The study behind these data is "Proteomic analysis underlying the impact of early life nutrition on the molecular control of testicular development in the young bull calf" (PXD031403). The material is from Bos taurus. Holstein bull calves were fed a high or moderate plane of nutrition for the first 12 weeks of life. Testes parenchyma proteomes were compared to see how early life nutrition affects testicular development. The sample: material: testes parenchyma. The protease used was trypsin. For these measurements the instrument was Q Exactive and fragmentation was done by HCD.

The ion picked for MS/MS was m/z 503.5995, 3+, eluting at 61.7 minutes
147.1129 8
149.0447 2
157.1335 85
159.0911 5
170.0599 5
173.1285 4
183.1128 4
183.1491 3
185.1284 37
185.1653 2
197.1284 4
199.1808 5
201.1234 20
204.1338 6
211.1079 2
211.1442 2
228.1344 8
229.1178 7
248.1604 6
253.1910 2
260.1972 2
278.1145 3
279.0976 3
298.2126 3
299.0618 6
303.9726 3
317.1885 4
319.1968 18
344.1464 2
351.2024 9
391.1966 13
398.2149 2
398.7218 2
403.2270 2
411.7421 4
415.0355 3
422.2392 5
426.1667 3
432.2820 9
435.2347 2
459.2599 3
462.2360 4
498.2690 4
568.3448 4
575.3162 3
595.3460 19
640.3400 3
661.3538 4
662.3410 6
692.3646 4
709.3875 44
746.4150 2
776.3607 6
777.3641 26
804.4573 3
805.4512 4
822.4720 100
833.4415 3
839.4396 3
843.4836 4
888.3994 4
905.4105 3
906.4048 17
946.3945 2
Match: WELIQAQELHNK 55%
Neutral mass: 1507.777 Da
Peak identities: y1 +K at 147.1129 | y3 +HN at 398.2149 | y5 +EL at 640.3400 | y7 +AQ at 839.4396 | W immonium at 159.0911
Looks chimeric with: AILNYIATK/2 at m/z 503.80, with b2 at 185.1284 | y2 at 248.1604 | b3 at 298.2126 | y3 at 319.1968 | y4 at 432.2820 | b5 at 575.3162 | y5 at 595.3460 | y6 at 709.3875 | y7 at 822.4720